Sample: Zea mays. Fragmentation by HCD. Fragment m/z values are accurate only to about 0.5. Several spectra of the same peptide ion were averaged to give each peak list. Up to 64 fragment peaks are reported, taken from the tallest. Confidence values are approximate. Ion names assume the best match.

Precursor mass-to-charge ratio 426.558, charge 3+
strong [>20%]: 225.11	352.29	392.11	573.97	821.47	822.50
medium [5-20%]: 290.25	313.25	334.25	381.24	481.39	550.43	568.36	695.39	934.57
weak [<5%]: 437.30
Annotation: y7+ (821.47) | y8+ +I (934.57) | y5-H2O++ (290.25) | y10-H2O++ (573.97) | b2-H2O+ (225.11) | y7+ M+1 (822.50)
Potential peptides:
  LETIHSEGVHR (confidence 60%)